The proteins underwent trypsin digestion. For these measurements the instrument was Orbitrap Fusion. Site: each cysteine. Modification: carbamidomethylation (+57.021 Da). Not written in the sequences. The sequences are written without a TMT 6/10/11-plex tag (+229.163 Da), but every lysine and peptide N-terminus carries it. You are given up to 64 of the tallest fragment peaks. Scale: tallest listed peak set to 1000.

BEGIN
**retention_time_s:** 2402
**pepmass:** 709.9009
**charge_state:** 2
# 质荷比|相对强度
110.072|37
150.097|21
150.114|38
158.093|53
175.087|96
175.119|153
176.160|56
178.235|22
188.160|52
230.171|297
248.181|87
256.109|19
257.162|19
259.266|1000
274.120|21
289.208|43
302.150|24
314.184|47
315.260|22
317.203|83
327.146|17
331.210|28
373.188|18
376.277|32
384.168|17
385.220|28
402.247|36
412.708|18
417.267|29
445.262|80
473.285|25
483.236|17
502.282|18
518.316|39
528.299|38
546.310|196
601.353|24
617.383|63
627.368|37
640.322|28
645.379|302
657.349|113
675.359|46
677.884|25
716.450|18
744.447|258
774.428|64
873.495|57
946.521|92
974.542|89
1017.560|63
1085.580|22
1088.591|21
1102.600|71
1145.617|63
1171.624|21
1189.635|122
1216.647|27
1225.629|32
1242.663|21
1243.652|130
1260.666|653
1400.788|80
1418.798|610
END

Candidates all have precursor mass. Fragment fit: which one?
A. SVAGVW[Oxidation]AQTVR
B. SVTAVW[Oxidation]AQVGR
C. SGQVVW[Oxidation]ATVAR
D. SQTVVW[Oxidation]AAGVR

It's D: SQTVVW[Oxidation]AAGVR. Matching the b and y ions to the spectrum gives 4 for A, 5 for B, 5 for C and 18 for D.

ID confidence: strong, 90%
Marked peaks: 158.093 -> y1-NH3, 175.119 -> y1, 230.171 -> whole tag, 257.162 -> y2-NH3, 289.208 -> a1, 314.184 -> y3-NH3, 317.203 -> b1, 331.210 -> y3, 373.188 -> internal VW[Oxidation]A, 385.220 -> y4-NH3, 402.247 -> y4, 417.267 -> a2, 445.262 -> b2, 473.285 -> y5, 518.316 -> a3, 528.299 -> b3-H2O, 546.310 -> b3, 617.383 -> a4, 627.368 -> b4-H2O, 645.379 -> b4, 675.359 -> y6, 716.450 -> a5, 744.447 -> b5, 774.428 -> y7, 873.495 -> y8, 946.521 -> b6, 974.542 -> y9, 1017.560 -> b7, 1085.580 -> y10-NH3, 1088.591 -> b8, 1102.600 -> y10, 1145.617 -> b9, 1418.798 -> parent